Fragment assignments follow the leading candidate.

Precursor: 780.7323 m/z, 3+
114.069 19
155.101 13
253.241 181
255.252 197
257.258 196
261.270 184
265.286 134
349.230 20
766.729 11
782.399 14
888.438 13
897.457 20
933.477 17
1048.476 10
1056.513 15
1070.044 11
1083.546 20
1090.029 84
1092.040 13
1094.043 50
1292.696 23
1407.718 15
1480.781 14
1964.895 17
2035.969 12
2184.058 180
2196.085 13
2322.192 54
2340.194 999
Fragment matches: 1292.70 -> y9, 1407.72 -> y10, 1964.90 -> y15, 933.48 -> b6, 1048.48 -> b7, 1480.78 -> b8, 1083.55 -> b15^2, 888.44 -> y13-17^2
Assignment: [+304.2071]-AGDQQEDK[+304.2071]GPTEETAR
Conf.: 90%
Molecular formula: C84[13C]14H160N24[15N]4O37; Calculated mass: 2339.1850 Da; Share of listed intensity explained: 5%; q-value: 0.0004; Order not fixed by the main ion series: G2-E6, G9-A15

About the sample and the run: Biological source: Cricetulus griseus. Sample details: run type: fraction series; strain: CHO-K1 GS; material: cells; extract: tryptic peptides, high pH reversed-phase fraction; fraction: fraction 1. Digestion of the proteins employed trypsin. Instrument = timsTOF Pro.